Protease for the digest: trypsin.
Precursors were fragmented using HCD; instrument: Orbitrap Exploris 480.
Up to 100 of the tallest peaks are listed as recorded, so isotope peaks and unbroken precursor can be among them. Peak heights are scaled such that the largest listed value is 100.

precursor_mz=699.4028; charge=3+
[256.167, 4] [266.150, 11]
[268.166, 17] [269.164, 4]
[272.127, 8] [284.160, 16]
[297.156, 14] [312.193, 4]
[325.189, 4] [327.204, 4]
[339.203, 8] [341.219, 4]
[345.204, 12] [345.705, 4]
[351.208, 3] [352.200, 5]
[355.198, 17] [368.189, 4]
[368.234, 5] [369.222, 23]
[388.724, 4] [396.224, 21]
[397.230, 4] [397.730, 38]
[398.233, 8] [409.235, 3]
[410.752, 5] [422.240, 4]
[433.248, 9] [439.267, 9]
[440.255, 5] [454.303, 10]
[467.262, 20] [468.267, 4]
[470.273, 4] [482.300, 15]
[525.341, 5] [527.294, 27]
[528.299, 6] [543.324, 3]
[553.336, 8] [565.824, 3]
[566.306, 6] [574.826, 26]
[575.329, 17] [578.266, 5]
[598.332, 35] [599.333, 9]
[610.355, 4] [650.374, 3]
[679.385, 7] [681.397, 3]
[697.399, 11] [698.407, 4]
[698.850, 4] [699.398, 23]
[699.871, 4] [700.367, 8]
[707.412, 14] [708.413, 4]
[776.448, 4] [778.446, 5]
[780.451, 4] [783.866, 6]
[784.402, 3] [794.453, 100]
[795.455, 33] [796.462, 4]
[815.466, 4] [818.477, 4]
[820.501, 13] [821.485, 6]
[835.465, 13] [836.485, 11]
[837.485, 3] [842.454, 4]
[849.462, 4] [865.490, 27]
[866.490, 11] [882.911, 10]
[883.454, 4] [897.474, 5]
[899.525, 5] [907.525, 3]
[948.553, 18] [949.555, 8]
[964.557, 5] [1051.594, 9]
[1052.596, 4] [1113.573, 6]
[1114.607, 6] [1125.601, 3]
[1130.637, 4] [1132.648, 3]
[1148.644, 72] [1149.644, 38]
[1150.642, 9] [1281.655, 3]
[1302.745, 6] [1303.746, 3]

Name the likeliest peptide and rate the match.
GAPAVAPLTGIPSVAPVAGTPPR
Confidence: 99%
Close rivals: none

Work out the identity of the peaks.
266.150 = int(PSV-H2O) | 268.166 = int(PAV) | 284.160 = int(PSV) | 297.156 = b4+ | 312.193 = int(PLT) | 325.189 = int(PVAG) | 339.203 = int(APAV) | 352.200 = y3-NH3+ | 355.198 = int(GIPS) | 369.222 = y3+ | 388.724 = y8-H2O++ | 396.224 = b5+ | 397.230 = b5+ 13C | 397.730 = y8++ | 398.233 = y8++ 13C | 433.248 = y9++ | 439.267 = a6+ | 467.262 = b6+ | 468.267 = b6+ 13C | 470.273 = y4+ | 482.300 = int(PLTGI) | 527.294 = y5+ | 528.299 = y5+ 13C | 565.824 = y12-H2O++ | 574.826 = y12++ | 575.329 = y12++ 13C | 598.332 = y6+ | 599.333 = y6+ 13C | 679.385 = y7-H2O+ | 697.399 = y7+ | 698.407 = y7+ 13C | 699.398 = prec+++ | 776.448 = y8-H2O+ | 778.446 = b9+ | 794.453 = y8+ | 795.455 = y8+ 13C | 796.462 = y8+ 13C2 | 815.466 = y17++ | 835.465 = b10+ | 865.490 = y9+ | 866.490 = y9+ 13C | 948.553 = b11+ | 949.555 = b11+ 13C | 964.557 = y10+ | 1051.594 = y11+ | 1052.596 = y11+ 13C | 1130.637 = y12-H2O+ | 1132.648 = b13+ | 1148.644 = y12+ | 1149.644 = y12+ 13C | 1150.642 = y12+ 13C2 | 1302.745 = b15+ | 1303.746 = b15+ 13C

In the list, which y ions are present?
y3, y4, y5, y6, y7, y8, y9, y10, y11, y12 and y17.

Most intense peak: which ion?
The m/z 794.453 peak is y8+, meaning the last 8 residues (PVAGTPPR), charge 1+.

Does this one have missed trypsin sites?
Missed sites: 0.

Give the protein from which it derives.
Uncharacterized protein (MXAN_0371, Q1DFC8), residues 209 to 231.